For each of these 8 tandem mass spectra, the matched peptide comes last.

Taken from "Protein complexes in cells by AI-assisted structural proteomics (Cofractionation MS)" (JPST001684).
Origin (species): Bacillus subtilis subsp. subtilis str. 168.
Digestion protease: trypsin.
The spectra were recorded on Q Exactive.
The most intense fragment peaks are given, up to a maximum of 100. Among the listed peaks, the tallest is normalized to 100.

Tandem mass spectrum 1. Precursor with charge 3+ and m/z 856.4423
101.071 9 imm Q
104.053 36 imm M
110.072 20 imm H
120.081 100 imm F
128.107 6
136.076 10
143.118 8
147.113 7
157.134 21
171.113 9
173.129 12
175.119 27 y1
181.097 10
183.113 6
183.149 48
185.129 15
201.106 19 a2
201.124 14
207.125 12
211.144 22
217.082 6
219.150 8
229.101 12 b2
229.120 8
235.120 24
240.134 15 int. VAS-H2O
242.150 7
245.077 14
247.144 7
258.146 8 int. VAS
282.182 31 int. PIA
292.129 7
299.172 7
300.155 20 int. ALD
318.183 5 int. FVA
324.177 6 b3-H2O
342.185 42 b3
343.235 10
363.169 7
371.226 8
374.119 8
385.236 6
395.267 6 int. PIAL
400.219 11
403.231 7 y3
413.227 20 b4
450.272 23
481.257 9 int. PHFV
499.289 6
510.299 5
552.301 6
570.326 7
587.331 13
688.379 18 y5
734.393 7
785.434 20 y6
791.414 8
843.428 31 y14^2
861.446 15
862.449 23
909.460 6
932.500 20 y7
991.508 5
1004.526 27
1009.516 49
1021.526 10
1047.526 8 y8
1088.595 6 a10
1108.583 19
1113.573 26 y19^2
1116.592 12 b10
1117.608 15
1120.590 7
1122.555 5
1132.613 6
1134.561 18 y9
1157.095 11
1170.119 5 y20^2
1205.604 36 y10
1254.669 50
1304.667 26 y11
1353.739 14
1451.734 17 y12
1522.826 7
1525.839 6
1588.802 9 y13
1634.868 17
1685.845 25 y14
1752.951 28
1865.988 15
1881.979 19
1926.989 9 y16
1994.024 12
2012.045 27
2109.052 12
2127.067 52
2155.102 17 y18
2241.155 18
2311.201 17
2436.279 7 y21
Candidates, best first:
1. MPIALDLQPHFVASDFPWVIDR	0.99
Molecular formula: C121H179N29O31S | Monoisotopic mass: 2566.3043 Da | Precursor mass error: +0.3 ppm | Source protein: Putative amidohydrolase YtcJ (ytcJ, O34355) | Precursor neutral mass: 2566.305 Da

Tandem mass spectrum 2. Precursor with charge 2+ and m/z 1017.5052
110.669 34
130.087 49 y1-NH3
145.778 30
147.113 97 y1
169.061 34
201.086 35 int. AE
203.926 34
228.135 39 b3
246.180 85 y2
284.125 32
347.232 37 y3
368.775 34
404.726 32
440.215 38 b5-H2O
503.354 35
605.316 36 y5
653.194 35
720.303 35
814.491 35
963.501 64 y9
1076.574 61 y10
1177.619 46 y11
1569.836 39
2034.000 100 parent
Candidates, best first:
1. GAVTEFDHTLTSVAEETVK	0.90
Molecular formula: C88H140N22O33 | Monoisotopic mass: 2032.9953 Da | Precursor mass error: +0.3 ppm | Source protein: Methionine--tRNA ligase (metG, P37465) | Precursor neutral mass: 2032.996 Da

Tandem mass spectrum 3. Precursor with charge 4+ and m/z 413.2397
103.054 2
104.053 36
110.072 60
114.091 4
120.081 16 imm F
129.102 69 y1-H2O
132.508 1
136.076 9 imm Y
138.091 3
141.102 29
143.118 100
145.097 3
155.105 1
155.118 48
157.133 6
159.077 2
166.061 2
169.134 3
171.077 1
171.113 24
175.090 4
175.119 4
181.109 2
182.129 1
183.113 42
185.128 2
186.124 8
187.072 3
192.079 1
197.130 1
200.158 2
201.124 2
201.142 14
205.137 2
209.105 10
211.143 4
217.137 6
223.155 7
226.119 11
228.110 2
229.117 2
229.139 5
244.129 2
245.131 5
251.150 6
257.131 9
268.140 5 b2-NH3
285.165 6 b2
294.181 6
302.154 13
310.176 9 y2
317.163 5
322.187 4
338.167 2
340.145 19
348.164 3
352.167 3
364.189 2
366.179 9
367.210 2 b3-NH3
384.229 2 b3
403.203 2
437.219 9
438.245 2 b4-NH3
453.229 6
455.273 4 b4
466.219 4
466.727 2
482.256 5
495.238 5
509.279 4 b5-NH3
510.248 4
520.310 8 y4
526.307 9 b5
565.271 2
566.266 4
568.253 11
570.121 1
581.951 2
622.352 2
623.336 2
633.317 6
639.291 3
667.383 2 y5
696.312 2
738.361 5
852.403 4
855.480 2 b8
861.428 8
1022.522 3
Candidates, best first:
1. QRVAALTDKFPLYK	0.90
Molecular formula: C77H124N20O20 | Monoisotopic mass: 1648.9301 Da | Precursor mass error: -0.2 ppm | Source protein: Serine hydroxymethyltransferase (glyA, P39148) | Precursor neutral mass: 1648.930 Da

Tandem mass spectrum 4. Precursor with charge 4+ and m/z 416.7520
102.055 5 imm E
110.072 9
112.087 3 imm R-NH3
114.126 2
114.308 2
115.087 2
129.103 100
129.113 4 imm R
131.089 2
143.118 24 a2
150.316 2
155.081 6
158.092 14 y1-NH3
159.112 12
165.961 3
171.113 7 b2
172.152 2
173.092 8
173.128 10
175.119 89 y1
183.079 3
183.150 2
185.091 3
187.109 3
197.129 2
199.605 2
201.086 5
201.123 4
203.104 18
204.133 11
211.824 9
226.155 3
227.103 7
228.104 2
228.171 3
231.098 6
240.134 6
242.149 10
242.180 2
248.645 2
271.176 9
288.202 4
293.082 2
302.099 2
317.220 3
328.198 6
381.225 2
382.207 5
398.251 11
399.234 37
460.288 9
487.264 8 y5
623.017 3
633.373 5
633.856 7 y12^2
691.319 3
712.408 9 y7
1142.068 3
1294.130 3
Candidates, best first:
1. AVVKPELSKPKPGTGR	0.90
Molecular formula: C74H130N22O21 | Monoisotopic mass: 1662.9781 Da | Precursor mass error: +0.5 ppm | Source protein: Protein-glutamate methylesterase/protein-glutamine glutaminase (cheB, Q05522) | Precursor neutral mass: 1662.979 Da

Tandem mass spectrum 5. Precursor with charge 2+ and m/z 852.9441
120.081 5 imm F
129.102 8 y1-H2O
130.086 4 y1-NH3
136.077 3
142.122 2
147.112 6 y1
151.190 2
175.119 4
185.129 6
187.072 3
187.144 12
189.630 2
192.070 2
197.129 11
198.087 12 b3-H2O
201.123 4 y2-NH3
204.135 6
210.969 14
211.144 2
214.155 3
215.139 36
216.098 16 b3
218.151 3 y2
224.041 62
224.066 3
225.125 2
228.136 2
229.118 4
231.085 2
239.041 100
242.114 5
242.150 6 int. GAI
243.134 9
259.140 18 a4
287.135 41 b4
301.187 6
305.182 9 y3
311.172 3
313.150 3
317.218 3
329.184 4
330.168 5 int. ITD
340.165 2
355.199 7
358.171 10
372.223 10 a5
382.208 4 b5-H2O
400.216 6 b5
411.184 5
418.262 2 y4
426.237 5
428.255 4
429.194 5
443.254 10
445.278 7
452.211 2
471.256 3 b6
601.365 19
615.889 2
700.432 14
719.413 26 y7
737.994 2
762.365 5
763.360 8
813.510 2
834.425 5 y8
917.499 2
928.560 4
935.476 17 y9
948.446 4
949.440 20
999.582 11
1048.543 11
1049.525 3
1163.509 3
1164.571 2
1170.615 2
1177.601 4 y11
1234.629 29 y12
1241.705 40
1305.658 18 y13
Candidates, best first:
1. ASGAIAGEITDGPFLSAK	0.99
Molecular formula: C75H121N19O26 | Monoisotopic mass: 1703.8730 Da | Precursor mass error: +0.4 ppm | Precursor neutral mass: 1703.874 Da

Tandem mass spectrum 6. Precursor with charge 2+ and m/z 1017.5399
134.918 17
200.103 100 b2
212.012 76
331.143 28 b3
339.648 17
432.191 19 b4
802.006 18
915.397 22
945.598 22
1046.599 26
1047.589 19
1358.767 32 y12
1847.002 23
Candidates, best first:
1. AQMTMIQAITDALRTELK	0.90
Molecular formula: C86H152N24O28S2 | Monoisotopic mass: 2033.0649 Da | Precursor mass error: +0.2 ppm | Source protein: Pyruvate dehydrogenase E1 component subunit beta (pdhB, P21882) | Precursor neutral mass: 2033.065 Da

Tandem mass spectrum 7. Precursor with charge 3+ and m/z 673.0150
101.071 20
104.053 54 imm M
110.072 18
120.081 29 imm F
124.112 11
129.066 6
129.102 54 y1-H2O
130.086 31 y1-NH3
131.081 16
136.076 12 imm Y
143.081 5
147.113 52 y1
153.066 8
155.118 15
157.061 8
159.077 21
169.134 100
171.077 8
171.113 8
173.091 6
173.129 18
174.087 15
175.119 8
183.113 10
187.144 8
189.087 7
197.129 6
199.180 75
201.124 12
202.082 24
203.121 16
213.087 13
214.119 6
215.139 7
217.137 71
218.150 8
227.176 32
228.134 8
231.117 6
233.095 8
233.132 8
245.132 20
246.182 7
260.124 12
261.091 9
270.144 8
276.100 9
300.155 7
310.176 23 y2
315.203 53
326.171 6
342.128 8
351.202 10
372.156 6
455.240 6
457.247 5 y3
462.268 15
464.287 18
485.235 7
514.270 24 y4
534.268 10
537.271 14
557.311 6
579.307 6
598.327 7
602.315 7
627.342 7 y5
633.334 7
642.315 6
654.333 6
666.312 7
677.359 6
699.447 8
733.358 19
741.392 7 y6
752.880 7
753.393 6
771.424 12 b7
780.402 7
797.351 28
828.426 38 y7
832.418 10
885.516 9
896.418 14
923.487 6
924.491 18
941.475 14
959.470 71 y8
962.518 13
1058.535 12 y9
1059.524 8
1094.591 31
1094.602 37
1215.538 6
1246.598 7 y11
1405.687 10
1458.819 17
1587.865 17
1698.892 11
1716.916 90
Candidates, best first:
1. LKDDTVVSTVMSNLGFYK	0.99
Molecular formula: C90H145N21O29S | Monoisotopic mass: 2016.0238 Da | Precursor mass error: -0.3 ppm | Source protein: Phosphoglucosamine mutase (glmM, O34824) | Precursor neutral mass: 2016.023 Da

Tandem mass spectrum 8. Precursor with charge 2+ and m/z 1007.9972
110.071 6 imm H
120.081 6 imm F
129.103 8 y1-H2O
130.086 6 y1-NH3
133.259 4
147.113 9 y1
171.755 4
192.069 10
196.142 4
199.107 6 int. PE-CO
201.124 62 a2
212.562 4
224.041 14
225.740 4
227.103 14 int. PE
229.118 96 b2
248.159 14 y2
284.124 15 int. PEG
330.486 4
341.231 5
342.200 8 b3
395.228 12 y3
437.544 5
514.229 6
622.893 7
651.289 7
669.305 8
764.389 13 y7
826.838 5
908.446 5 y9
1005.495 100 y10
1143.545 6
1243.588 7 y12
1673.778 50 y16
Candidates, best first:
1. DLLPEGFTHPGSPNGTFTK	0.99
Molecular formula: C91H135N23O29 | Monoisotopic mass: 2013.9796 Da | Precursor mass error: +0.1 ppm | Source protein: Isoleucine--tRNA ligase (ileS, Q45477) | Precursor neutral mass: 2013.980 Da